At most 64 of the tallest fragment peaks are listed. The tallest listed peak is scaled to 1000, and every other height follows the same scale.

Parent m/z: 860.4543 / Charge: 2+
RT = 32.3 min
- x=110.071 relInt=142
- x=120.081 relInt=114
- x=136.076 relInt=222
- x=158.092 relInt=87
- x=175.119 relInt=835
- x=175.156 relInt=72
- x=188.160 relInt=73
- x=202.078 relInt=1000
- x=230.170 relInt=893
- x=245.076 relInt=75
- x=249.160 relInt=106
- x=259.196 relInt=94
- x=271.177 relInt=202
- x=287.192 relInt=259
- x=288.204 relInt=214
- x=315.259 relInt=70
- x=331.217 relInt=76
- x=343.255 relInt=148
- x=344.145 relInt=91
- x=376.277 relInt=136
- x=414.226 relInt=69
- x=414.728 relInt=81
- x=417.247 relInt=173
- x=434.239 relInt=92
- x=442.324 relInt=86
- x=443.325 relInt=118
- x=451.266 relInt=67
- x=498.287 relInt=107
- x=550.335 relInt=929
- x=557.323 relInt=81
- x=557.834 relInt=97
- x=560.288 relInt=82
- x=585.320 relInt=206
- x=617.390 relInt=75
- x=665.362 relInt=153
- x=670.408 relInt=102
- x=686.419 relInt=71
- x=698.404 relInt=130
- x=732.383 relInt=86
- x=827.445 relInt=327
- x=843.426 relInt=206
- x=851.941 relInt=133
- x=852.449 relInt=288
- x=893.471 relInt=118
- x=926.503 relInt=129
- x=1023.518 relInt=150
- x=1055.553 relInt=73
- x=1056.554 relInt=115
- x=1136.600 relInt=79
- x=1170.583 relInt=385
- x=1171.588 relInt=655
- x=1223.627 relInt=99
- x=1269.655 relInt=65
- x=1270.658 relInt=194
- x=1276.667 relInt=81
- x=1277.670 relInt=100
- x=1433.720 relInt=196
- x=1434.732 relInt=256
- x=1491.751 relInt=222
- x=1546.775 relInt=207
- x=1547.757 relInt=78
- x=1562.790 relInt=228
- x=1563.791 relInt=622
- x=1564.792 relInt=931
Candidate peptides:
#1 [+229.1629]-GPNSIEVEDVYIR | 0.65
#2 [+229.1629]-GPNSIEVEDVYLR | 0.25
Precursor neutral mass: 1718.894 Da
Explained peaks under the best match: imm. Y = 136.076; y1-NH3 = 158.092; y1 = 175.119; cleaved tag = 230.170; a1 = 259.196; y2-NH3 = 271.177; b1 = 287.192; y2 = 288.204; int(VED) = 344.145; y3-NH3 = 434.239; y3 = 451.266; b3 = 498.287; y4 = 550.335; a4 = 557.323; b4 = 585.320; y5 = 665.362; a5 = 670.408; b5 = 698.404; b6 = 827.445; prec-NH3^2+ = 851.941; y7 = 893.471; b8 = 1055.553; b9 = 1170.583; b10 = 1269.655; y12 = 1433.720; y12 isotope = 1434.732

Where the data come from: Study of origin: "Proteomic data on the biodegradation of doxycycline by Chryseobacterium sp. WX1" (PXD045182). The sample derives from Chryseobacterium sp. P567. A doxycycline-degrading bacterium, Chryseobacterium sp. WX1, was studied to understand the molecular basis of doxycycline degradation. Cells were grown in triplicate in degradation medium with or without doxycycline (50 mg/L) for 24 h, and proteomes were compared by TMT-labelled quantitative proteomics, with the pooled TMT sample fractionated into 14 runs. Sample details: strain: WX1; material: cells; time: 24 h; medium: doxycycline degradation medium. Proteolysis: trypsin. Peptides were fragmented with HCD and the spectra were recorded on Orbitrap Exploris 480.